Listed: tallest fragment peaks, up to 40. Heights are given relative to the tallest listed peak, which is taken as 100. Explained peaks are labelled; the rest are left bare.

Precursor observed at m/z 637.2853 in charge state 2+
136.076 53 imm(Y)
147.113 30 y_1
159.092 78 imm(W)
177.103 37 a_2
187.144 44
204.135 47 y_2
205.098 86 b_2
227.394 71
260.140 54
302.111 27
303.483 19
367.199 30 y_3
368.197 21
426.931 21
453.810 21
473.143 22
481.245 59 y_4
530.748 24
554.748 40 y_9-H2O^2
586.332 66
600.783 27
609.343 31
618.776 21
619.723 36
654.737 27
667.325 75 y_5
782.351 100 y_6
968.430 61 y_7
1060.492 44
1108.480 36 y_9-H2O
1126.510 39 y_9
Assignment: FGTWDWNYGK [99%]
Theoretical neutral mass: 1272.5564 Da
Share of listed intensity explained: 57%
Bond coverage: 9 of 9
Source protein: lipoate--protein ligase (SPD_1024, A0A0H2ZP81)
Location: 233-242
Observed mass: 1272.556 Da

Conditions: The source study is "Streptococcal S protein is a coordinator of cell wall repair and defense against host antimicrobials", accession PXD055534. This sample is of Streptococcus pneumoniae D39 origin. Proteins were proteolysed with trypsin. What were the spectra measured on? Orbitrap Exploris 480.